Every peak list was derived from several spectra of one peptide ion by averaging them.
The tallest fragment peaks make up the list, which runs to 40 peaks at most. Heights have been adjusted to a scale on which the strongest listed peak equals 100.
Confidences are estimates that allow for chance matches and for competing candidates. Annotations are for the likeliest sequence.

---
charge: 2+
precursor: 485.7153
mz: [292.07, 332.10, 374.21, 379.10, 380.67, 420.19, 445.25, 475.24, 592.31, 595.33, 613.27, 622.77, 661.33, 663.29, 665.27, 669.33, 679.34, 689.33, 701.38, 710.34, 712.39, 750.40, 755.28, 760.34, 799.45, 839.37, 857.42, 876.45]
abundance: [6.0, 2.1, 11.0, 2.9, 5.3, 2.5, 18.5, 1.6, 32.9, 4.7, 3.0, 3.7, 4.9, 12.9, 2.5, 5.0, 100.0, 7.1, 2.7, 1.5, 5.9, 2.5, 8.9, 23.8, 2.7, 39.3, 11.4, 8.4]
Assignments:
* 374.21 = y4
* 445.25 = y5
* 592.31 = y6
* 679.34 = y7
* 839.37 = y8
* 420.19 = y8++
* 292.07 = b2
* 379.10 = b3
* 661.33 = y7-H2O
Call: MC(+57.02)SFAGAAR
Assignment confidence: secure, 99%
Modifications: carbamidomethylation on C2; Elemental formula: C39H63N13O12S2; Matched intensity: 65%; Bond coverage: 5 of 8; Residues whose order the peaks leave open: G6-R9

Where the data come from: The sample is from Zea mays. For these spectra the fragmentation method was CID.